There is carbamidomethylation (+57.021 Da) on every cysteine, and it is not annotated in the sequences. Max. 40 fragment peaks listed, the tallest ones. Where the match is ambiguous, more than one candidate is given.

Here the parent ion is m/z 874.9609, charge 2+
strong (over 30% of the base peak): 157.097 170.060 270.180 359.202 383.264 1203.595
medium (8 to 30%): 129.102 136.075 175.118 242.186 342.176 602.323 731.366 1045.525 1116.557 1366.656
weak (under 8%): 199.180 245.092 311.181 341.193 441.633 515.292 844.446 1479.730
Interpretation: [Carbamyl]-LLIYSASNLESGVPSR
Estimated confidence: fairly high
Elemental formula: C76H125N21O26
Calculated monoisotopic mass: 1747.9105 Da
Backbone bonds with an ion: 12 of 15
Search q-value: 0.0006
Organism: Rattus norvegicus
Observed mass: 1747.907 Da
Annotated peaks: y1 (175.118) | y3 (359.202) | y5 (515.292) | y6 (602.323) | y7 (731.366) | y8 (844.446) | y10 (1045.525) | y11 (1116.557) | y12 (1203.595) | y13 (1366.656) | y14 (1479.730) | b1 (157.097) | b2 (270.180) | b3 (383.264) | y3-H2O (341.193) | y3-NH3 (342.176) | a1 (129.102) | a2 (242.186) | imm Y (136.075)

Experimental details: Source organism: Rattus norvegicus. Recorded for this sample: method: nanoLC-MS/MS, data-dependent acquisition, label-free. Cleavage enzyme: trypsin.